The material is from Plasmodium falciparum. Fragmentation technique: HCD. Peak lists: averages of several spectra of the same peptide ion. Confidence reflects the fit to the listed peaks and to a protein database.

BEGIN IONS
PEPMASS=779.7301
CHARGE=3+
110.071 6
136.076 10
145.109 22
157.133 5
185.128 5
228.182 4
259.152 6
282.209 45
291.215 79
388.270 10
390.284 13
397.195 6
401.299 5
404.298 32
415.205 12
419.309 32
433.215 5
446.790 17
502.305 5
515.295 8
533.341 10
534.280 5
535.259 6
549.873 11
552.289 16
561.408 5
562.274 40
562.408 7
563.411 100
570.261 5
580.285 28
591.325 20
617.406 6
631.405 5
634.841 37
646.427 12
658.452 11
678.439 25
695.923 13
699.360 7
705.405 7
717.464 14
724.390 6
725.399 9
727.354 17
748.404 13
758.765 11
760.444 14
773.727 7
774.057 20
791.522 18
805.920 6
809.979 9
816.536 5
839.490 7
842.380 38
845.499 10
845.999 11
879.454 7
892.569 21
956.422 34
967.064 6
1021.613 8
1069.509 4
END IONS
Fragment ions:
ion	m/z
y(2)	563.411
y(1)	291.215
y(2)++	282.209
b(4)-H2O	562.274
b(6)	842.380
y(8)++	634.841
b(7)	956.422
b(4)	580.285
y(3)	678.439
whole tag	145.109
y(5)	892.569
y(7)++	591.325
prec-NH3+++	774.057
y(4)	791.522
b(5)	727.354
y(5)++	446.790
a(4)	552.289
y(10)++	748.404
b(3)-H2O	415.205
y(6)	1021.613
prec-H2O+++	773.727
y(12)++	879.454
a(5)	699.360
b(1)	259.152
y(11)++	805.920
b(3)	433.215
y(6)-H2O++	502.305
b(8)	1069.509
Possible identities: {"[iTRAQ4plex]-NSSFFDNISC[Carbamidomethyl]ETLDK[iTRAQ4plex]K[iTRAQ4plex]": "99%"}
Mods: an iTRAQ 4-plex tag on the N-terminus, carbamidomethylation on C10, an iTRAQ 4-plex tag on K15 and an iTRAQ 4-plex tag on K16
Explained intensity: 66%